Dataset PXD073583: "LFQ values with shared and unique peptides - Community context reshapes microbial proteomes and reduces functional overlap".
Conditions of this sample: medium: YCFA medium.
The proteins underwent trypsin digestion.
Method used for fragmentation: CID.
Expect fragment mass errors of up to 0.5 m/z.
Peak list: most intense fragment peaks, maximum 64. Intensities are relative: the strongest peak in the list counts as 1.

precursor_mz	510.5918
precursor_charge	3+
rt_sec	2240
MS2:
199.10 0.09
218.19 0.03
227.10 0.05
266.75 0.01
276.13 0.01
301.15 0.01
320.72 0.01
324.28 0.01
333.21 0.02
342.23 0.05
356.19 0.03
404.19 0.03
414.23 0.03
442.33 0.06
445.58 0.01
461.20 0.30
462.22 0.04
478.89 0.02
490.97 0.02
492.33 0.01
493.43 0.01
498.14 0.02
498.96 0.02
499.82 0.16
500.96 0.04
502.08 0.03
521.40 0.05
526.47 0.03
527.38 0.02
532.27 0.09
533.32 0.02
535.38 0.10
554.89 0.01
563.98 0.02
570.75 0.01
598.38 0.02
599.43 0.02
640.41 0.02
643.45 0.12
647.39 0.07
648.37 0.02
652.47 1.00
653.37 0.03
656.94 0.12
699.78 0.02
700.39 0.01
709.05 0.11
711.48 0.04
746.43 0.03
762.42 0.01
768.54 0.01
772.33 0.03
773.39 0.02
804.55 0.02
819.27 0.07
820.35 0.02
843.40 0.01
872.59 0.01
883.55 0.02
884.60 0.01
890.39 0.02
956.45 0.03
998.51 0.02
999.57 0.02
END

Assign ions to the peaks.
218.19 -> y2+, 404.19 -> y4+, 461.20 -> y5+, 532.27 -> y6+, 647.39 -> y7+, 819.27 -> y9+, 890.39 -> y10+, 652.47 -> y13++, 709.05 -> y14++, 227.10 -> b2+, 640.41 -> b5+, 711.48 -> b6+, 356.19 -> b6++, 883.55 -> b8+, 442.33 -> b8++, 998.51 -> b9+, 499.82 -> b9++, 535.38 -> b10++, 563.98 -> b11++, 656.94 -> b13++, 643.45 -> y13-H2O++, 199.10 -> a2+, 462.22 -> y5+ isotope, 533.32 -> y6+ isotope, 648.37 -> y7+ isotope, 820.35 -> y9+ isotope, 884.60 -> b8+ isotope, 999.57 -> b9+ isotope

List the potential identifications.
  LIYHIAGDDAGADAK	almost certain, 99%

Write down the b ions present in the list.
b2, b5, b6, b8, b9, b10, b11 and b13.

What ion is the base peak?
Peak m/z 652.47 -> y13++: the last 13 residues (YHIAGDDAGADAK), charge 2+.

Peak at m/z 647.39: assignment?
Peak at m/z 647.39, assigned y7+: the last 7 residues (DAGADAK), charge 1+.